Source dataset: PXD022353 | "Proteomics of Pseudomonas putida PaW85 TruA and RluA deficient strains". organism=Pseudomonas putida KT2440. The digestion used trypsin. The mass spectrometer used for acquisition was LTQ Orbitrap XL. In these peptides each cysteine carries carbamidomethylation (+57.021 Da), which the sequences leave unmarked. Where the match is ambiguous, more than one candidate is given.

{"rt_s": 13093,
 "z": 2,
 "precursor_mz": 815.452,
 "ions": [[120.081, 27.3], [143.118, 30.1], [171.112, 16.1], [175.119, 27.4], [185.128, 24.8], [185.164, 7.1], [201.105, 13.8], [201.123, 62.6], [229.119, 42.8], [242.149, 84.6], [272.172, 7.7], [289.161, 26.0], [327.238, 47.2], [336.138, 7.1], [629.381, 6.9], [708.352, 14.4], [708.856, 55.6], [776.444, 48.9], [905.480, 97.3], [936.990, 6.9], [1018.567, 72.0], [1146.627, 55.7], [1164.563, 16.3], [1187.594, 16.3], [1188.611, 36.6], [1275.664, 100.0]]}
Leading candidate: LAGIEQLEFNLINR - very high
Modifications: none; Elemental formula: C73H120N20O22; Explained intensity: 64%; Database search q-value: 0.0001; Protein match: P-type Zn(2+) transporter (cadA-III, Q88CP1); Location: 77-90; Taxon: Pseudomonas putida; Observed mass: 1628.889 Da; Stretches of unproven order: L1-A2, F9-I12
Ions assigned:
175.119	y1
289.161	y2
776.444	y6
905.480	y7
1018.567	y8
1146.627	y9
1275.664	y10
185.128	b2
242.149	b3
143.118	internal-GI-CO
171.112	internal-GI
120.081	Imm-F